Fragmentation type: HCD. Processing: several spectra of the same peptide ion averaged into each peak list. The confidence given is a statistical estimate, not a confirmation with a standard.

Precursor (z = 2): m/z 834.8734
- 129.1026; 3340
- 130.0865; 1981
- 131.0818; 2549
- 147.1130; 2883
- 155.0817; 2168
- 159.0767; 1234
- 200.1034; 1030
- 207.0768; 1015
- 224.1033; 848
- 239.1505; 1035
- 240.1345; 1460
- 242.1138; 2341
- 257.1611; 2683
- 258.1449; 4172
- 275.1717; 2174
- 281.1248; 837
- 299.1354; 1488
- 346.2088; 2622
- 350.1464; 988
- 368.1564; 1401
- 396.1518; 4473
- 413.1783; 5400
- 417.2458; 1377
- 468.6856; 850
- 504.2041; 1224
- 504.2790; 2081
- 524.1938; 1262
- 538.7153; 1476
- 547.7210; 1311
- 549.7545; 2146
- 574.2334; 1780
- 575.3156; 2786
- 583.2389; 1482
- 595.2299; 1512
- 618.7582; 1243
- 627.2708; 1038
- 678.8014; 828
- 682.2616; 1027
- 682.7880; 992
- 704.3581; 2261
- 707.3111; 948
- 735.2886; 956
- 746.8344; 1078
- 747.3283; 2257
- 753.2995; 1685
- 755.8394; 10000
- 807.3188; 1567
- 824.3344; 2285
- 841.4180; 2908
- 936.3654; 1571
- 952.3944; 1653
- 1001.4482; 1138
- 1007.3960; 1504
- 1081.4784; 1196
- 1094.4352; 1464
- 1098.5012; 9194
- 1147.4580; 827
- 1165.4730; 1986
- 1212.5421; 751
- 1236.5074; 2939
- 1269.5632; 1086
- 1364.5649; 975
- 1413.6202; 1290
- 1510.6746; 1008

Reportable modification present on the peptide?
Yes, modified as follows: carbamidomethylation on C9.

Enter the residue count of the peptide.
Number of residues: 17.

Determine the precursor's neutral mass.
Evaluating 2 × (m/z − 1.00728) gives 1667.732 Da.

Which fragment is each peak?
  147.1130 y1 +K
  275.1717 y2 +Q
  346.2088 y3 +A
  417.2458 y4 +A
  504.2790 y5 +S
  575.3156 y6 +A
  704.3581 y7 +E
  841.4180 y8 +H
  1001.4482 y9 +C[Carbamidomethyl]
  1098.5012 y10 +P
  549.7545 y10++
  1212.5421 y11 +N
  1269.5632 y12 +G
  678.8014 y13++ +S
  1413.6202 y14 +G
  707.3111 y14++
  1510.6746 y15 +P
  755.8394 y15++
  159.0767 b2 +SA
  1094.4352 b11
  547.7210 b11++
  1165.4730 b12 +A
  583.2389 b12++
  129.1026 y1-H2O
  130.0865 y1-NH3
  257.1611 y2-H2O
  258.1449 y2-NH3
  1081.4784 y10-NH3
  746.8344 y15-H2O++
  747.3283 y15-NH3++
  538.7153 b11-H2O++
  1147.4580 b12-H2O
  574.2334 b12-H2O++
  131.0818 a2
  155.0817 int. PG
  200.1034 int. AQ
  224.1033 int. PGS-H2O
  242.1138 int. PGS
  299.1354 int. PGSG
  413.1783 int. PGSGN
  524.1938 int. PC[Carbamidomethyl]HE
  595.2299 int. PC[Carbamidomethyl]HEA
  682.2616 int. PC[Carbamidomethyl]HEAS

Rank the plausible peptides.
SAPGSGNPC[Carbamidomethyl]HEASAAQK
P(correct): 99%

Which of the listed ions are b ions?
b2, b11 and b12.

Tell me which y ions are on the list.
y1, y2, y3, y4, y5, y6, y7, y8, y9, y10, y11, y12, y13, y14 and y15.

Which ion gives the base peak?
The identity of the m/z 755.8394 peak is y15++: the last 15 residues (PGSGNPCHEASAAQK), charge 2+.

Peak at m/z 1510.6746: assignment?
It is y15 at m/z 1510.6746: the last 15 residues (PGSGNPCHEASAAQK), charge 1+.